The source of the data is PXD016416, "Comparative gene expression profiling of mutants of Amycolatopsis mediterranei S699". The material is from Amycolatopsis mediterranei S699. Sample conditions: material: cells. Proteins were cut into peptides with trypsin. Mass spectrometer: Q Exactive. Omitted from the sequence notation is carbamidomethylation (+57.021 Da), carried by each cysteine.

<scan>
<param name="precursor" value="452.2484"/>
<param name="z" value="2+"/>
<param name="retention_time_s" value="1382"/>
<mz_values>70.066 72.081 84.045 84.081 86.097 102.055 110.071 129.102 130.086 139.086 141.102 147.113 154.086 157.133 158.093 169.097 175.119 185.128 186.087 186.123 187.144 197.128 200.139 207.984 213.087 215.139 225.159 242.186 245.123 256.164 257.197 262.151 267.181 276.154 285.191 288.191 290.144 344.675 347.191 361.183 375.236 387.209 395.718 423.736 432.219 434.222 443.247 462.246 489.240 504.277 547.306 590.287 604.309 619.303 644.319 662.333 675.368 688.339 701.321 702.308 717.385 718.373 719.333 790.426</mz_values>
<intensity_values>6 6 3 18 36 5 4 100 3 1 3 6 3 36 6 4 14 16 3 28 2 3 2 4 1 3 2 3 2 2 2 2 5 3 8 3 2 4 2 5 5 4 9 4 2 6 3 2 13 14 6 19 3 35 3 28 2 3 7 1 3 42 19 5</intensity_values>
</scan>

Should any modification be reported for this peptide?
None.

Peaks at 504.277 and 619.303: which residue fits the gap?
Gap of 115.026 observed, consistent with residue mass 115.027 for aspartate (D).

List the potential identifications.
GKVDELSR
Match probability: 0.99

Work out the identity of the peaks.
72.081: imm(V), 84.045: imm(E-H2O), 84.081: imm(K-NH3), 86.097: imm(L/I), 102.055: imm(E), 158.093: y1-NH3, 169.097: b2-NH3, 175.119: y1, 186.123: b2, 245.123: y2-NH3, 257.197: a3, 262.151: y2, 267.181: b3-H2O, 285.191: b3, 375.236: y3, 423.736: y7(2+), 504.277: y4, 619.303: y5, 718.373: y6
Probably co-isolated: LKDLSAEK (2+), giving 147.113: y1, 242.186: b2, 276.154: y2, 347.191: y3, 434.222: y4, 547.306: y5, 662.333: y6, 790.426: y7